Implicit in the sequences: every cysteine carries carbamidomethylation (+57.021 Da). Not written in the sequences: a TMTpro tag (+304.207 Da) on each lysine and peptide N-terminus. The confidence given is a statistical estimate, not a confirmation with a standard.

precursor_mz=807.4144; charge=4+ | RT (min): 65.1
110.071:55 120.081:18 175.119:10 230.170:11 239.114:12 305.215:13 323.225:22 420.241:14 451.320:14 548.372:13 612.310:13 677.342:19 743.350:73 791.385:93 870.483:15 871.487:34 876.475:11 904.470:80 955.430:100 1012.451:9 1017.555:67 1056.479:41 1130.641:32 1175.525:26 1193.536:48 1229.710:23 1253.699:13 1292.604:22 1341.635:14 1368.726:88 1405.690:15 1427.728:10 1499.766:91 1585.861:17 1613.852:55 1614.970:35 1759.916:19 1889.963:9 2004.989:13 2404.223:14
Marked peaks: {"y_7": 870.48, "whole tag": 305.22, "y_1": 175.12}
Proposed sequence: AGTTEEETSKDSGPGDSVPEAWVIR - 0.60; or something unlisted - 0.40

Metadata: The sample is from Rattus norvegicus. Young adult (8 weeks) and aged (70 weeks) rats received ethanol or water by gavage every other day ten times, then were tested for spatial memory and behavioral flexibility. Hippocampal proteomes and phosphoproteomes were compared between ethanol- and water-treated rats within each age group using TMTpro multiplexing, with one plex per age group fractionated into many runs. Recorded for this sample: material: hippocampus; time: aged (70 weeks old at start); tmt mix: ethanol gavage and water gavage rats; fraction: 15. Digestion was done with trypsin. Note that the instrument was Q Exactive HF.